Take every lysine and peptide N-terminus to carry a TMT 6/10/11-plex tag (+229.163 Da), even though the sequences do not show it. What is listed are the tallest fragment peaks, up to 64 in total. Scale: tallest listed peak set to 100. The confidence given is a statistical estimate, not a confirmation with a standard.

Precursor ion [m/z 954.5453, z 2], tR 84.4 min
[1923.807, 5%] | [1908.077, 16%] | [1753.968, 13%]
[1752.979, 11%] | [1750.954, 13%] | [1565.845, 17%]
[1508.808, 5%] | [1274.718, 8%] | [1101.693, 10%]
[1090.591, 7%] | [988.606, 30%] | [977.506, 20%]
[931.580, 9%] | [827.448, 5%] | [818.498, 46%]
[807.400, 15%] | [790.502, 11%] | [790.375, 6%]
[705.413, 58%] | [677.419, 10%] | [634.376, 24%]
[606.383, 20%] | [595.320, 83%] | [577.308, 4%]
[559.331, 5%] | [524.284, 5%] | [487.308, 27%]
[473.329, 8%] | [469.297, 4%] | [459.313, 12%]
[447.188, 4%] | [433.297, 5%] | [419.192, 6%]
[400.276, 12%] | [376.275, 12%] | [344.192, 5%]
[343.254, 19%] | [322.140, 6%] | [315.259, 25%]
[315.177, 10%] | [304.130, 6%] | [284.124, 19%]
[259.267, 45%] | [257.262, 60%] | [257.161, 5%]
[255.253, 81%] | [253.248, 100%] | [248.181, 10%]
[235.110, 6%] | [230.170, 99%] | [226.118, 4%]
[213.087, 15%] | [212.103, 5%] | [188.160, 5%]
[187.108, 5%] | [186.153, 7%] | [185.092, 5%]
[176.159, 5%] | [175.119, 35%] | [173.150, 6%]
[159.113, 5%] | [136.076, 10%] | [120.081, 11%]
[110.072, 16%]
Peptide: LGSFALIGLPDAYSVR
Confidence: 99%
PTMs: only the fixed ones; Chemical formula: C86[13C]4H143N20[15N]O24; Calculated mass: 1907.0719 Da; Mass error: +2.2 ppm; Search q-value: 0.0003; Protein match: 3-isopropylmalate dehydratase (KIW84_077062, A0A9D5A355); Position in protein: 106-121
Fragment annotation: {"immonium F": 120.08, "immonium Y": 136.08, "internal SV-CO": 159.11, "y1": 175.12, "internal PD-CO": 185.09, "internal SV": 187.11, "internal PD": 213.09, "intact tag": 230.17, "internal SF": 235.11, "y2-NH3": 257.16, "internal PDA": 284.12, "internal AYS-H2O": 304.13, "a1": 315.26, "internal AYS": 322.14, "b1": 343.25, "y3-NH3": 344.19, "b2": 400.28, "internal PDAY": 447.19, "a3": 459.31, "b3-H2O": 469.30, "b3": 487.31, "y4": 524.28, "y5-H2O": 577.31, "y5": 595.32, "a4": 606.38, "b4": 634.38, "a5": 677.42, "b5": 705.41, "y7-NH3": 790.38, "a6": 790.50, "y7": 807.40, "b6": 818.50, "b7": 931.58, "y9": 977.51, "b8": 988.61, "y10": 1090.59, "b9": 1101.69, "y12": 1274.72, "y14": 1508.81, "y15": 1565.85, "p": 1908.08}

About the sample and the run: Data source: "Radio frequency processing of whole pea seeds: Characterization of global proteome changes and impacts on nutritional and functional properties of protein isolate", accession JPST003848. Organism(s): Lathyrus oleraceus subsp. oleraceus. Conditions of this sample: material: seed protein isolate. The digesting enzyme was trypsin. The instrument used was Q Exactive.